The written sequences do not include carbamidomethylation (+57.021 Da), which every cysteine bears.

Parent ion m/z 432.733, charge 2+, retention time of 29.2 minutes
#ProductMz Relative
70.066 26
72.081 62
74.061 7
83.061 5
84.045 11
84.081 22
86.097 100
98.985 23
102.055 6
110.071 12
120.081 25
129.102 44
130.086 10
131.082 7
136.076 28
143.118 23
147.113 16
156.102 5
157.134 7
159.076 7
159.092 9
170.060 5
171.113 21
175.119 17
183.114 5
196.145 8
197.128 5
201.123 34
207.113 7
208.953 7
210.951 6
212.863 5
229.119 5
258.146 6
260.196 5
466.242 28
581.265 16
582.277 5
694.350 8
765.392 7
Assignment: VAIDAGYR
Confidence: very high
Formula: C38H61N11O12
Calculated mass: 863.4501 Da
Intensity explained: 53%
Bonds covered: 5 of 7
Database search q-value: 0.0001
Interpreted peaks:
imm V 72.081
imm L/I 86.097
imm Y 136.076
a2 143.118
b2 171.113
y1 175.119
internal-ID-CO 201.123
internal-ID 229.119
y4 466.242
y5 581.265
y6 694.350
y7 765.392

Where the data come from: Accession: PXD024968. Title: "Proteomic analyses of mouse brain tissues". In terms of species, the sample is from Mus musculus. The protease here was trypsin. Fragmentation by HCD; spectra measured on Q Exactive HF.